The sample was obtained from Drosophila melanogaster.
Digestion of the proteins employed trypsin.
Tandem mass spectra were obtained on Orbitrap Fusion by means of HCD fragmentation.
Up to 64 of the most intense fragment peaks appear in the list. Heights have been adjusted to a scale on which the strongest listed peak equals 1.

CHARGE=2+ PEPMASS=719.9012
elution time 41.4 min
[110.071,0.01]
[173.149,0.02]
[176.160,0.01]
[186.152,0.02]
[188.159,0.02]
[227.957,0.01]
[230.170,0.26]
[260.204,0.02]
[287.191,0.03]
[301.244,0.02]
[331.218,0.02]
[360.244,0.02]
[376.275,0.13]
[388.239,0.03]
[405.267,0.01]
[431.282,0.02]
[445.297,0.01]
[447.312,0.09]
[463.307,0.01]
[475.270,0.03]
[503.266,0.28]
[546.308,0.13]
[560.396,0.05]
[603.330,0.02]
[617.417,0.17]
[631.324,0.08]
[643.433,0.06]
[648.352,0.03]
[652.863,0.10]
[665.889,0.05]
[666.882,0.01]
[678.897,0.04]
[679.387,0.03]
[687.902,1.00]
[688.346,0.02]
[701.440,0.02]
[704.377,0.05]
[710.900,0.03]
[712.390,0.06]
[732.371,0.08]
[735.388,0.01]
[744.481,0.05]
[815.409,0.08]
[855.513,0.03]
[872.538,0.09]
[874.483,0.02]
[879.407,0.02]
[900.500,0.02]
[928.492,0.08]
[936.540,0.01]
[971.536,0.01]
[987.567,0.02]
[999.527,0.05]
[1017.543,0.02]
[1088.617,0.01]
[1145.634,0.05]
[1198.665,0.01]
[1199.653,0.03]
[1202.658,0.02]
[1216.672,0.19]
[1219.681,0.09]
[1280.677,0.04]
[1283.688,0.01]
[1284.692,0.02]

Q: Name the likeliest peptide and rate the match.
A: (tmt)-GTDQTM(ox)LAK(tmt) (firm, 99%)

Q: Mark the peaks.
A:
230.170  intact tag
287.191  b1
360.244  a2
376.275  y1
388.239  b2
447.312  y2
475.270  a3
503.266  b3
560.396  y3
603.330  a4
631.324  b4
643.433  y4-CH4SO
687.902  precursor-CH4SO^2
704.377  a5
710.900  precursor-H2O^2
732.371  b5
744.481  y5-CH4SO
815.409  b6-CH4SO
872.538  y6-CH4SO
879.407  b6
928.492  b7-CH4SO
936.540  y6
987.567  y7-CH4SO
999.527  b8-CH4SO
1088.617  y8-CH4SO